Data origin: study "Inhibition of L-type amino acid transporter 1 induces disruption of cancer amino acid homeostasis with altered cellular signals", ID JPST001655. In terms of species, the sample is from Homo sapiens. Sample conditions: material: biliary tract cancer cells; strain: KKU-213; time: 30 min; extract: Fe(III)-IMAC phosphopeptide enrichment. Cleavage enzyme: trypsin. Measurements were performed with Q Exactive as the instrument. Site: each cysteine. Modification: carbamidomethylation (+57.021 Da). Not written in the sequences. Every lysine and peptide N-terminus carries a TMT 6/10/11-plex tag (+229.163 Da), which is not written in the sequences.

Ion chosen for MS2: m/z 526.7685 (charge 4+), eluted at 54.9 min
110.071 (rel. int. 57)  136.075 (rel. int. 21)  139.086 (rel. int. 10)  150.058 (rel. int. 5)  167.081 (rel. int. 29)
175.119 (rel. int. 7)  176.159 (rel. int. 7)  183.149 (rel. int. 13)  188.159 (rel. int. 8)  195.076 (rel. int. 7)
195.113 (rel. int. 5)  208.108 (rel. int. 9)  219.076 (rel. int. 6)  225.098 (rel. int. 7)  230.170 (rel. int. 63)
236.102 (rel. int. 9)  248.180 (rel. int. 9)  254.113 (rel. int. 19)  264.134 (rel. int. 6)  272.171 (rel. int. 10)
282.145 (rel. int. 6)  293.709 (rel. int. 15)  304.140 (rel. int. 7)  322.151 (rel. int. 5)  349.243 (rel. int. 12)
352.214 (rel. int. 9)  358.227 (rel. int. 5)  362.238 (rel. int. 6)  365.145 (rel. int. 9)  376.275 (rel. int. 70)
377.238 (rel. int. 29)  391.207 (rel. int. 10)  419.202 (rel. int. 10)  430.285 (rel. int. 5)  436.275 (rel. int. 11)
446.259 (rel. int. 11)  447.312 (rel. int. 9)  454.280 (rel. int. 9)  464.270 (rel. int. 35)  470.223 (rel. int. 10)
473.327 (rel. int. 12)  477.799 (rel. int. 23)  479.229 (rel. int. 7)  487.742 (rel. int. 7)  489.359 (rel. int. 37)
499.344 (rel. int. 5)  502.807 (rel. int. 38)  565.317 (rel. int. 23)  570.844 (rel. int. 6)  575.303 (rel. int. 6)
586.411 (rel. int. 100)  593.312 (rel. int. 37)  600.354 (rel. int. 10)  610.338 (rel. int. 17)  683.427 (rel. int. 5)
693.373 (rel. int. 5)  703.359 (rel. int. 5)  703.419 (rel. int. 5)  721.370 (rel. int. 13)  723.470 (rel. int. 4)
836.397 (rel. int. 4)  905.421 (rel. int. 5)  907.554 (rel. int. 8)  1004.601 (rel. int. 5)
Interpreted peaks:
  110.071 immonium H
  195.113 int PP
  225.098 int SH
  230.170 cleaved tag
  264.134 int PPS-H2O
  282.145 int PPS
  293.709 y3++
  304.140 int PSH-H2O
  322.151 int PSH
  349.243 a1
  362.238 y4++
  376.275 y1
  377.238 b1
  419.202 int PPSH
  436.275 a2
  446.259 b2-H2O
  454.280 y6++
  464.270 b2
  489.359 y2
  502.807 y7++
  565.317 a3
  575.303 b3-H2O
  586.411 y3
  593.312 b3
  693.373 a4
  703.359 b4-H2O
  721.370 b4
  723.470 y4
  836.397 b5
  905.421 b6-H3PO4
  907.554 y6
  1004.601 y7
Ranking:
  FSEQDS[Phospho]PPPSHPLK, 99%
Mods: phosphorylation on S6
Formula: C86[13C]8H145N20[15N]2O30P
Precursor mass error: +0.3 ppm
Intensity explained: 67%
Bond coverage: 11 of 13
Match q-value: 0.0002
Protein match: Ubiquitin carboxyl-terminal hydrolase 20 (USP20, Q9Y2K6)
Location: 107-120
Protein's organism: Homo sapiens
Precursor neutral mass: 2103.045 Da